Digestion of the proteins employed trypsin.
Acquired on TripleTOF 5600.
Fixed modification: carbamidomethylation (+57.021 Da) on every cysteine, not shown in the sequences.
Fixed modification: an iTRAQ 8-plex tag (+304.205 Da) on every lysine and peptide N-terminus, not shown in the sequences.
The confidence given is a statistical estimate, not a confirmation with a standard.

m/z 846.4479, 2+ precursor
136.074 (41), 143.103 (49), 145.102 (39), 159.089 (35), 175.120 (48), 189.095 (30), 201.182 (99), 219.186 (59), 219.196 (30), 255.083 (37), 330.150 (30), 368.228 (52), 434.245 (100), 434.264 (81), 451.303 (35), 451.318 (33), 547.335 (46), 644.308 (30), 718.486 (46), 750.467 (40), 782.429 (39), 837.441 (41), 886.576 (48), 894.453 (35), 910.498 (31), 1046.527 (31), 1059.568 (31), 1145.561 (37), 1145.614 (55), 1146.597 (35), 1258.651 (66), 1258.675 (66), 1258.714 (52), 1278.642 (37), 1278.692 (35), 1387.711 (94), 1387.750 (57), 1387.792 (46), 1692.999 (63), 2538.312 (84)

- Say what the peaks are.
  m/z 175.120: y1 +R
m/z 782.429: y6
m/z 1046.527: y8 +TY
m/z 1145.614: y9 +V
m/z 1258.675: y10 +I
m/z 434.264: b1 +E
m/z 547.335: b2 +I
m/z 910.498: b5 +VTY
m/z 368.228: y3-NH3
m/z 837.441: parent-H2O^2+
m/z 136.074: imm(Y)

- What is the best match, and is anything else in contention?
  1) EIVTYFSYPIR (99%)

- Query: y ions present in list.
  y1, y6, y8, y9 and y10.

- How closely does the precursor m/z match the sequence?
  Theory gives m/z 846.4691; the error is then -25.1 ppm.

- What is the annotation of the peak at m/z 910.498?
  Peak at m/z 910.498, assigned b5: the first 5 residues (EIVTY), charge 1+.